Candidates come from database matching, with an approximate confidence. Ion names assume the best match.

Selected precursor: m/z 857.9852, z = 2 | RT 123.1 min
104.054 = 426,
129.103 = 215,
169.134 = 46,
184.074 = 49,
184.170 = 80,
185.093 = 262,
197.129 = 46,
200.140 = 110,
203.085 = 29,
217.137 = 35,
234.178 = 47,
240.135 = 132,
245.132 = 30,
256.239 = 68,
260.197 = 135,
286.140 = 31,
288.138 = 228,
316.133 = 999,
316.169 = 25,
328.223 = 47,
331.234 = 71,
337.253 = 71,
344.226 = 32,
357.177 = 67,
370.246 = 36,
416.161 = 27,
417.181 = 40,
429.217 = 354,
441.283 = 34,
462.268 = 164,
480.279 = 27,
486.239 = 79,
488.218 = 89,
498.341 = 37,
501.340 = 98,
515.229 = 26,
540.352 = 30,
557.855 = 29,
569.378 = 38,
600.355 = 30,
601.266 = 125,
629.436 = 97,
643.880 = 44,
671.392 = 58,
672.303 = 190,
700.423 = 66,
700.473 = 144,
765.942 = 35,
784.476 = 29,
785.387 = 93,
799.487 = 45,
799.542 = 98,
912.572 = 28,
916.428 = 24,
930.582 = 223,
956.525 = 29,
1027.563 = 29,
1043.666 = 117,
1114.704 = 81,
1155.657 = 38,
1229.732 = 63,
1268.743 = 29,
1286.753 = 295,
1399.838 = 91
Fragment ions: [(260.197, "y2+ +KL"), (331.234, "y3+ +A"), (501.340, "y5+ +GL"), (629.436, "y6+ +K"), (700.473, "y7+ +A"), (799.542, "y8+ +V"), (930.582, "y9+ +M"), (1043.666, "y10+ +I"), (1114.704, "y11+ +A"), (557.855, "y11++"), (1229.732, "y12+ +D"), (1286.753, "y13+ +G"), (643.880, "y13++"), (1399.838, "y14+ +L"), (700.423, "y14++"), (765.942, "y15++ +M"), (185.093, "b2+ +[+42.0106]-AA"), (316.133, "b3+ +M"), (429.217, "b4+ +L"), (486.239, "b5+ +G"), (601.266, "b6+ +D"), (672.303, "b7+ +A"), (785.387, "b8+ +I"), (916.428, "b9+ +M"), (1268.743, "y13-H2O+"), (288.138, "a3+"), (200.140, "int. AK"), (203.085, "int. AM"), (217.137, "int. ML-CO"), (245.132, "int. ML"), (286.140, "int. LGD"), (316.169, "int. AML"), (357.177, "int. LGDA"), (370.246, "int. AKGL"), (417.181, "int. MLGD"), (104.054, "M immonium")]
Ranking:
  [+42.0106]-AAMLGDAIMVAKGLAKL (99%)
Mass error: +2.2 ppm
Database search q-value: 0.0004
Order not fixed by the main ion series: A1-A2, G13-L14, K16-L17

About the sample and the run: The analysed material came from Mus musculus. The peptides were analyzed without enzymatic digestion. Frag. method: HCD.